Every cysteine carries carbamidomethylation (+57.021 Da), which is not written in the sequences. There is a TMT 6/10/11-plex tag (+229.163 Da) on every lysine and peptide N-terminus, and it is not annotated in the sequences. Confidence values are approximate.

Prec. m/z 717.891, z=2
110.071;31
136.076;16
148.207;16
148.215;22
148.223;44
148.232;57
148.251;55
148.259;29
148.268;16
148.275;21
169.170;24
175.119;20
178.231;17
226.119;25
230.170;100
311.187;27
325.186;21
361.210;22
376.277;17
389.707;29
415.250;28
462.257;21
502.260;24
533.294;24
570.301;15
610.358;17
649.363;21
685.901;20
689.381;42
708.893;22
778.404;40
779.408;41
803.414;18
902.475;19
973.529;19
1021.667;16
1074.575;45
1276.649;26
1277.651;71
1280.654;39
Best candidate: MTAVGLGQMAAR
Estimated confidence: 0.99
Modified residues: only the fixed ones
Elemental formula: C57[13C]4H108N17[15N]O17S2
Explained intensity: 30%
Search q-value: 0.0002
Protein match: Major facilitator superfamily (MFS) profile domain-containing protein (SLC22A12, A0ABI7ZDX3)
Taxon: Felis catus
Observed mass: 1433.767 Da
Explained peaks: 175.119 y1; 803.414 y8; 902.475 y9; 973.529 y10; 1074.575 y11; 361.210 b1; 462.257 b2; 533.294 b3; 689.381 b5; 708.893 parent-H2O^2; 230.170 intact tag

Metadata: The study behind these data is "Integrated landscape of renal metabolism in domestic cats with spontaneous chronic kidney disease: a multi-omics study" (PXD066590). The sample was obtained from Felis catus. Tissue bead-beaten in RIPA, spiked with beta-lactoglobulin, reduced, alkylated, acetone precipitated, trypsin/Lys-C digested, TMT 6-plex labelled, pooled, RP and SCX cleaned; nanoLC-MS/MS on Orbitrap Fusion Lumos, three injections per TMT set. The sample: material: kidney medulla. Proteolysis: trypsin. The peptides were measured on Orbitrap Fusion Lumos.